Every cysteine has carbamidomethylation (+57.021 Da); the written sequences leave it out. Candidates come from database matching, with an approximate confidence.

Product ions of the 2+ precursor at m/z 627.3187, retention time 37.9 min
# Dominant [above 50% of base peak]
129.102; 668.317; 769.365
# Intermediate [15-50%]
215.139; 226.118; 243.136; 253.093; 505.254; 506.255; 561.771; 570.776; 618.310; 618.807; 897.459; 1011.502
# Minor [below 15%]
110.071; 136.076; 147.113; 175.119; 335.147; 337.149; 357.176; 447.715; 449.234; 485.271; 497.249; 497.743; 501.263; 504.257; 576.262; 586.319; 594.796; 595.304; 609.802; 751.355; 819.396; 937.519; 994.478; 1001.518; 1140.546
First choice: IENKTYGICR [confident]
Molecular formula: C53H88N16O17S | Matched intensity: 73% | Bond coverage: 8 of 9 | Neutral mass: 1252.623 Da | Residues whose order the peaks leave open: G7-I8
Identified fragments:
769.365: y6
668.317: y5
506.255: y8++
1011.502: y8
243.136: b2
618.807: precursor-NH3++
505.254: y4
215.139: a2
570.776: y9++
897.459: y7
561.771: y9-H2O++
618.310: precursor-H2O++
175.119: y1
586.319: b5
449.234: y7++
357.176: b3
497.743: y8-NH3++
751.355: y6-H2O
1140.546: y9
335.147: y2
485.271: b4
497.249: y8-H2O++
136.076: imm Y
994.478: y8-NH3

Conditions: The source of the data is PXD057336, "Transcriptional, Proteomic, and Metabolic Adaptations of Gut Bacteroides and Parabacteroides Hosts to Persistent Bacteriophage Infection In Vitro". Digestion enzyme: trypsin. Fragmentation: HCD; instrument: Orbitrap Exploris 480.